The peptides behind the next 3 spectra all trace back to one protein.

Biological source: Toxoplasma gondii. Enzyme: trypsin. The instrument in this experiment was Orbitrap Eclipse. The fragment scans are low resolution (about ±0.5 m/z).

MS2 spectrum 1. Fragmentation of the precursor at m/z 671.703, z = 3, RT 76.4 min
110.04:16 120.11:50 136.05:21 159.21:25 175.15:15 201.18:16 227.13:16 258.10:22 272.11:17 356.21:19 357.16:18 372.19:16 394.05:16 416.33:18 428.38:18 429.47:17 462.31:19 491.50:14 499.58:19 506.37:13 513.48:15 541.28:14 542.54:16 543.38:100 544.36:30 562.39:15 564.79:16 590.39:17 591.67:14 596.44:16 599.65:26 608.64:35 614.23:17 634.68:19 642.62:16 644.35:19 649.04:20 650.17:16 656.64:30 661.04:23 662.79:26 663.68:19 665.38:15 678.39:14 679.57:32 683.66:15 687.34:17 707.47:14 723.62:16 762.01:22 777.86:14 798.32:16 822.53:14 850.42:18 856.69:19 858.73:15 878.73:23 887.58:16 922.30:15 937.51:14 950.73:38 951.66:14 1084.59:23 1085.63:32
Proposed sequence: IGSFERPPPFSAAIPASLR
Probability: 0.99
Peak annotations: imm. F at 120.11, y1 at 175.15, b3 at 258.10, y4-18 at 428.38, b9^2 at 491.50, y5 at 543.38, y5 M+1 at 544.36, b10^2 at 564.79, b11^2 at 608.64, y12^2 at 614.23, y6 at 656.64, y13^2 at 662.79, b13^2 at 679.57, y16^2 at 878.73, y17^2 at 922.30, y18^2 at 950.73

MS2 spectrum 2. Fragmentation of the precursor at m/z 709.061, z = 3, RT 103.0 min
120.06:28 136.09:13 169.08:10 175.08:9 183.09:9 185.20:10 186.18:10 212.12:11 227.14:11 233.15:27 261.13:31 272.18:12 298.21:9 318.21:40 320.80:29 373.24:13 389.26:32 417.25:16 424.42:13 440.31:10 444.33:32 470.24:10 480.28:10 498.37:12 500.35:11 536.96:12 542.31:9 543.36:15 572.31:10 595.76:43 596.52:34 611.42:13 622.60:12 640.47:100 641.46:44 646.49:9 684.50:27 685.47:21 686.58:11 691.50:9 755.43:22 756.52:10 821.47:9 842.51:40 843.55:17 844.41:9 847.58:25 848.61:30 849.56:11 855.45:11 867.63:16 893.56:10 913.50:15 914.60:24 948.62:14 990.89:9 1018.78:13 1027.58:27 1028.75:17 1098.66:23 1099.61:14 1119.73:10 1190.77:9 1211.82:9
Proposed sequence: FLGVPLSSLIANASDPVATPR
Probability: 0.99
Peak annotations: imm. F at 120.06, y1 at 175.08, a2 at 233.15, b2 at 261.13, y2 at 272.18, b3 at 318.21, y6^2 at 320.80, y3 at 373.24, a4 at 389.26, b4 at 417.25, y4 at 444.33, y5 at 543.36, y6 at 640.47, y6 M+1 at 641.46, y7 at 755.43, y7 M+1 at 756.52, y8 at 842.51, y8 M+1 at 843.55, y9 at 913.50, b9 at 914.60, y10 or b10 at 1027.58, b11 or y11 at 1098.66

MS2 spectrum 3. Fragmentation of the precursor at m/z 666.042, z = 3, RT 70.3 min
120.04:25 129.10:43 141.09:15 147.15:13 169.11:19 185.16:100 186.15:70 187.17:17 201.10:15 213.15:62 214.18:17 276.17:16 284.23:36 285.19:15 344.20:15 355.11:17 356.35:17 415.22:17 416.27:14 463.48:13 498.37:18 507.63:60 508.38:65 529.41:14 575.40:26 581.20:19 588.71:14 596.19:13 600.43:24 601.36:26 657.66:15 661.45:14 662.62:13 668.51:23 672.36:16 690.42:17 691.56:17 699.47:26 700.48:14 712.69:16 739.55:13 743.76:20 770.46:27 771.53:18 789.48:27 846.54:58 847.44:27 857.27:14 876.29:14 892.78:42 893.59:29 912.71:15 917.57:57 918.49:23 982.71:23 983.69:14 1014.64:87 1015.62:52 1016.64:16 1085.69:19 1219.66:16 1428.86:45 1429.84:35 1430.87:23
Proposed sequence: LVAVGKPVFAPAGVDLDAEK
Probability: 0.99
Peak annotations: imm. F at 120.04, y1-18 at 129.10, y1 at 147.15, a2 at 185.16, b2 at 213.15, y2 at 276.17, b3 at 284.23, y10^2 at 507.63, y5 at 575.40, y6-18 at 672.36, y6 at 690.42, y7 at 789.48, y8 at 846.54, y8 M+1 at 847.44, y17^2 at 857.27, y18^2 at 892.78, y9 at 917.57, y9 M+1 at 918.49, b10 at 982.71, b10 M+1 at 983.69, y10 at 1014.64, y10 M+1 at 1015.62, y11 at 1085.69, y14 at 1428.86, y14 M+1 at 1429.84

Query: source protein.
Spc97 / Spc98 family protein (TGME49_263510, S8GD76).